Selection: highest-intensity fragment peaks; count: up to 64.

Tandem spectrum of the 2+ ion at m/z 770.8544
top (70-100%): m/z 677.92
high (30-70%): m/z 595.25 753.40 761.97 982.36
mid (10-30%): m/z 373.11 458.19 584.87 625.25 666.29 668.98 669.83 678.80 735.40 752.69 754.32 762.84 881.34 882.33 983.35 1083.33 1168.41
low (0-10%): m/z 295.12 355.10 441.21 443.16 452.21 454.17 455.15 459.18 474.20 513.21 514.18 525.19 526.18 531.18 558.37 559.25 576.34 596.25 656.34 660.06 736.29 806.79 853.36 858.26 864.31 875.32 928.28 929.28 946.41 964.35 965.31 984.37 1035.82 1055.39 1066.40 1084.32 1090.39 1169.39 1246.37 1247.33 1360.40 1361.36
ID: ADWWTNTAHYNR[Label:13C(6)]
Probability: 0.99
Modifications: a heavy SILAC label on R12 | Molecular formula: C63[13C]6H91N21O20 | Monoisotopic mass: 1539.6951 Da | Bond coverage: 10 of 11 | Source protein: Pre-mRNA-processing-splicing factor 8 (PRPF8, Q6P2Q9) | Residues: 747-758 | Protein's organism: Homo sapiens
Explained peaks:
mz,ion
295.12,y2 +NR[Label:13C(6)]
458.19,y3 +Y
595.25,y4 +H
666.29,y5 +A
881.34,y7 +NT
982.36,y8 +T
1168.41,y9 +W
584.87,y9(2+)
677.92,y10(2+) +W
735.40,y11(2+) +D
373.11,b3 +ADW
559.25,b4 +W
875.32,b7 +TNT
946.41,b8 +A
1083.33,b9 +H
1246.37,b10 +Y
1360.40,b11 +N
864.31,y7-NH3
964.35,y8-H2O
965.31,y8-NH3
668.98,y10-H2O(2+)
355.10,b3-H2O
858.26,b7-NH3
928.28,b8-H2O
929.28,b8-NH3
1066.40,b9-NH3
531.18,a4
1055.39,a9
761.97,precursor-H2O(2+)
459.18,y3 M+1
596.25,y4 M+1
882.33,y7 M+1
983.35,y8 M+1
1084.32,b9 M+1
1169.39,y9 M+1
1247.33,b10 M+1
1361.36,b11 M+1

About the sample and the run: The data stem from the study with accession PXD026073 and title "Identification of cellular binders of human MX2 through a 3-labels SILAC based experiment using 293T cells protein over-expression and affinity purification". Sample from Homo sapiens. Recorded for this sample: strain: 293T; material: cell lysate; extract: streptavidin affinity purification. Digest: trypsin. Measured on LTQ Orbitrap Velos. Expect fragment mass errors of up to 0.5 m/z.